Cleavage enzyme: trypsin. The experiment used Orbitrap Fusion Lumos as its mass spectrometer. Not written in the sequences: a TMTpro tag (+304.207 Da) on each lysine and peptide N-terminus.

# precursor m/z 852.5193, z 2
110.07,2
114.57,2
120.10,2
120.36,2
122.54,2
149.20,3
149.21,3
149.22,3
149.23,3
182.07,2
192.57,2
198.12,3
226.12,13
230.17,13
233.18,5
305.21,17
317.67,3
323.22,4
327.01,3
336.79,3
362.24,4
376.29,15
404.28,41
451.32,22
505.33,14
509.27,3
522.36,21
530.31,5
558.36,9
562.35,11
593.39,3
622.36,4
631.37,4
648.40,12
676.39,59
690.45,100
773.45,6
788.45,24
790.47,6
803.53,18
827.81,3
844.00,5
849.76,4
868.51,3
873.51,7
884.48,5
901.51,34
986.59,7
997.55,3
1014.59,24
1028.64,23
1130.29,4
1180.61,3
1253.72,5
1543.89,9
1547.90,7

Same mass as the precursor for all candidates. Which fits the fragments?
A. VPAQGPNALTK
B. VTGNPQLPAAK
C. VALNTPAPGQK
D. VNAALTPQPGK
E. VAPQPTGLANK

Option B: VTGNPQLPAAK. b and y ions with a match: 3 for A, 14 for B, 3 for C, 3 for D and 3 for E.

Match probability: 99%
Explained peaks: [(451.32, "y1 +K"), (522.36, "y2 +A"), (593.39, "y3 +A"), (690.45, "y4 +P"), (803.53, "y5 +L"), (1028.64, "y7 +PQ"), (404.28, "b1 +V"), (505.33, "b2 +T"), (562.35, "b3 +G"), (676.39, "b4 +N"), (773.45, "b5 +P"), (901.51, "b6 +Q"), (1014.59, "b7 +L"), (1253.72, "b10 +PAA"), (884.48, "b6-NH3"), (997.55, "b7-NH3"), (376.29, "a1"), (648.40, "a4"), (873.51, "a6"), (986.59, "a7"), (844.00, "parent-NH3²⁺"), (198.12, "internal-PQ-CO"), (226.12, "internal-PQ"), (305.21, "tag ion")]